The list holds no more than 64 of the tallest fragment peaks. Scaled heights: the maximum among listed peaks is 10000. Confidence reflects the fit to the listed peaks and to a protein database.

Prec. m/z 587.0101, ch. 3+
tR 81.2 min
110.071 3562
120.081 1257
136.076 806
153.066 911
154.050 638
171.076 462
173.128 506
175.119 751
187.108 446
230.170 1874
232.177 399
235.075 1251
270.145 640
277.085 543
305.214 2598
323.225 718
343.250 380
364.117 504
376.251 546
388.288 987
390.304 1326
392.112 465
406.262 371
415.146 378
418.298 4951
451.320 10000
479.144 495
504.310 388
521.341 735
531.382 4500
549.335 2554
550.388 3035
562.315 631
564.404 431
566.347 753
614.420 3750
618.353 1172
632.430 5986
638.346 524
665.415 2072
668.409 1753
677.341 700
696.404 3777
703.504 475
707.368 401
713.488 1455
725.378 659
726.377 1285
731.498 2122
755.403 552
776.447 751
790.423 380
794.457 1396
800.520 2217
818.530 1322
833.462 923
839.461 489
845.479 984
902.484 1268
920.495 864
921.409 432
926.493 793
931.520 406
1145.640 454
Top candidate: [TMTpro]-IITVSM[Oxidation]EDVK[TMTpro]
Confidence: 99%
Formula: C65[13C]14H137N13[15N]4O24S
Theoretical neutral mass: 1758.0094 Da
Precursor mass error: -0.5 ppm
Explained intensity: 58%
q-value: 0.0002
Organism: Mus musculus
Precursor neutral mass: 1758.008 Da
Residues the ladder does not order: none
Peak labels: 187.108 int VS, 235.075 int SM[Oxidation], 277.085 int M[Oxidation]E, 305.214 cleaved tag, 364.117 int SM[Oxidation]E, 390.304 a1, 392.112 int M[Oxidation]ED, 418.298 b1, 451.320 y1, 479.144 int SM[Oxidation]ED, 531.382 b2, 550.388 y2, 614.420 b3-H2O, 632.430 b3, 665.415 y3, 703.504 a4, 713.488 b4-H2O, 731.498 b4, 776.447 y4-H2O, 794.457 y4, 800.520 b5-H2O, 818.530 b5, 1145.640 b8-CH4SO

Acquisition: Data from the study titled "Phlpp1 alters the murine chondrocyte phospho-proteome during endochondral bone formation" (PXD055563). Derived from Mus musculus. Conditions of this sample: material: chondrocytes; extract: total protein (unenriched); fraction: 08. The sample was digested using trypsin. Measured on Orbitrap Fusion Lumos.